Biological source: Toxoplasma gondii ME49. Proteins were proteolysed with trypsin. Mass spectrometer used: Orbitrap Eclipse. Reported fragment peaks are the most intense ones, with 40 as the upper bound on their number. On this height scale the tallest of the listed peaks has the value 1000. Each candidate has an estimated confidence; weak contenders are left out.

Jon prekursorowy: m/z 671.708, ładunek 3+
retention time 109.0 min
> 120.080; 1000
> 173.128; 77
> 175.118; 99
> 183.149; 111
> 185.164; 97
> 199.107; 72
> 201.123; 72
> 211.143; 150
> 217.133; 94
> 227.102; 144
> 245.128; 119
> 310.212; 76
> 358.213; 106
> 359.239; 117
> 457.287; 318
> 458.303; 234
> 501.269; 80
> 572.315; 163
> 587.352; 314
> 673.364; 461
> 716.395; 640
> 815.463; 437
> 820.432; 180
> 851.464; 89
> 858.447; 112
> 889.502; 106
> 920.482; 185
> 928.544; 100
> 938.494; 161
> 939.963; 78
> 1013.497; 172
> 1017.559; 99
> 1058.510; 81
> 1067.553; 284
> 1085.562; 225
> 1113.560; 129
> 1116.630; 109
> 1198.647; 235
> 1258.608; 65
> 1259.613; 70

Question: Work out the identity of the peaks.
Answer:
  175.118 y1 +R
  359.239 y3 +AL
  458.303 y4 +V
  587.352 y5 +E
  716.395 y6 +E
  815.463 y7 +V
  928.544 y8 +L
  851.464 b8
  938.494 b9 +S
  1085.562 b10 +F
  1198.647 b11 +L
  920.482 b9-H2O
  1067.553 b10-H2O
  173.128 SL-CO internal
  201.123 SL internal
  120.080 imm. F

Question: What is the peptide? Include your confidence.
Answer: TSLLLHDASFLVEEVALR
Certainty: secure, 99%
Other possibilities: none
Probable second peptide in the scan: FPLVSIFDADRLPENFFTDGRPK [z=4] - b2 245.128, b3 358.213, y4 457.287, y5 572.315, y6 673.364, y7 820.432